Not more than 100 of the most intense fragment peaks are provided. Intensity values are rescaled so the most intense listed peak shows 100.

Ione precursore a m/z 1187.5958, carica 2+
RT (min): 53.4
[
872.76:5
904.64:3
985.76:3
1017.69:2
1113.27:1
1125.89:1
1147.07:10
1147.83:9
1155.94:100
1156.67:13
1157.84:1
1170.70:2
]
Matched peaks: {"y14^2+": 904.64, "y16^2+": 1017.69}
Putative peptide: LKVPEPVNQNIYEM[+15.9949]NREER
Probability correct: 60%
Observed mass: 2373.177 Da

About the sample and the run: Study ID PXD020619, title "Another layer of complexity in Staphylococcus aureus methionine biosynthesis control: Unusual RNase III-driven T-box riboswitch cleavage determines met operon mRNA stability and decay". The sample derives from Staphylococcus aureus subsp. aureus str. Newman. Conditions of this sample: strain: Newman; material: cells; medium: chemically defined medium without methionine; treatment: methionine addition after methionine deprivation; dose: 10 mM methionine; time: 60 min after methionine addition; method: Orbitrap Elite, label-free. For digestion, trypsin was used. How were the ions fragmented? By CID. Fragment tolerance: 0.5 m/z.